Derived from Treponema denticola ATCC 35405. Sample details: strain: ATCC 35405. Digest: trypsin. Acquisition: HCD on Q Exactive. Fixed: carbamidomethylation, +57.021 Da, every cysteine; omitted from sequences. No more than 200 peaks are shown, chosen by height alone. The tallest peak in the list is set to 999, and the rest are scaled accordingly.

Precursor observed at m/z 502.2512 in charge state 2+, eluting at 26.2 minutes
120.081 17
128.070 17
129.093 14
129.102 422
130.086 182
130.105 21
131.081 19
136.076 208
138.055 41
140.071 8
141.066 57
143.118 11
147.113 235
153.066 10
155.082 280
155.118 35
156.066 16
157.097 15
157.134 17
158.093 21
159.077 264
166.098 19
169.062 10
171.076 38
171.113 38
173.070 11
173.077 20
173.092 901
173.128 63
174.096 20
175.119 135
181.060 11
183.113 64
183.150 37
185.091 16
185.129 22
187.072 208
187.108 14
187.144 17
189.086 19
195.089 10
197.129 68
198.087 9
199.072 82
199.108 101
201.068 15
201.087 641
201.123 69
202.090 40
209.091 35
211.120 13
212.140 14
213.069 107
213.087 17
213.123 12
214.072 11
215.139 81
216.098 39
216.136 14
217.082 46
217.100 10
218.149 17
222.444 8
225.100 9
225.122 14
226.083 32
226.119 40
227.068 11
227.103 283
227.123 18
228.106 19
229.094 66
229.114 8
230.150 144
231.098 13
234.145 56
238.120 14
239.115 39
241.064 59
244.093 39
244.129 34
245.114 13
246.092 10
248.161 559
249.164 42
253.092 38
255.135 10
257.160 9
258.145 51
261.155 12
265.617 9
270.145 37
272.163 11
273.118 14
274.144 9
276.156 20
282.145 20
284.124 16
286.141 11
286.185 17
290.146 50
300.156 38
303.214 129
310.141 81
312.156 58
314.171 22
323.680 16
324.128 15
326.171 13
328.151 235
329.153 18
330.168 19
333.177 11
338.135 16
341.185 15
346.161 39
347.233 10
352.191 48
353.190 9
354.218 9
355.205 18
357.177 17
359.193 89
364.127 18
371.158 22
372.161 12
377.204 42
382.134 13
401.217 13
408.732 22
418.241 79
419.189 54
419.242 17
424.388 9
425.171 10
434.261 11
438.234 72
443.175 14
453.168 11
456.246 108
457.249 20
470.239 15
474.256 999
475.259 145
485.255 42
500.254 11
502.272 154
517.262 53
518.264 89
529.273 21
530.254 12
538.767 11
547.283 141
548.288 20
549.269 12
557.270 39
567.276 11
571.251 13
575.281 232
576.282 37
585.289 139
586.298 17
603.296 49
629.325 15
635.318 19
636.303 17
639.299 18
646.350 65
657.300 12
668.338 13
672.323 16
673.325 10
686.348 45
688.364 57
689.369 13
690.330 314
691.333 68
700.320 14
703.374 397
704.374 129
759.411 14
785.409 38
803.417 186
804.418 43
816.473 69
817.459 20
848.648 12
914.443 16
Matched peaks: 147.11 y1 +K; 248.16 y2 +T; 377.20 y3 +E; 474.26 y4 +P; 603.30 y5 +E; 690.33 y6 +S; 803.42 y7 +L; 201.09 b2 +AE; 314.17 b3 +L; 129.10 y1-H2O; 130.09 y1-NH3; 230.15 y2-H2O; 359.19 y3-H2O; 456.25 y4-H2O; 585.29 y5-H2O; 672.32 y6-H2O; 785.41 y7-H2O; 914.44 y8-H2O; 173.09 a2; 173.13 LS-CO internal; 183.11 LS-H2O internal; 189.09 SE-CO internal; 199.07 SE-H2O internal; 199.11 EP-CO internal; 201.12 LS internal; 209.09 EP-H2O internal; 213.09 ET-H2O internal; 217.08 SE internal; 227.10 EP internal; 231.10 ET internal; 310.14 PET-H2O internal; 312.16 ELS-H2O internal; 328.15 PET internal; 330.17 ELS internal; 443.18 SEPE internal; 130.11 y1-H2O+i; 174.10 a2+i; 202.09 b2+i; 228.11 EP internal+i; 249.16 y2+i; 329.15 PET internal+i; 457.25 y4-H2O+i; 475.26 y4+i; 673.33 y6-H2O+i; 691.33 y6+i; 804.42 y7+i
Peptide matches:
1. AELSEPETK (0.99)
PTMs: none; Precursor mass error: +0.9 ppm; Cleavages seen: 7 of 8; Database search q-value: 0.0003; Protein: Lysine--tRNA ligase (lysS, Q73JY6); Residues: 445-453
Probably co-isolated: DALGVEDRK/2 at m/z 501.76, with 187.07 b2; 300.16 b3; 303.21 y2; 357.18 b4; 418.24 y3; 547.28 y4; 646.35 y5; 700.32 b7; 703.37 y6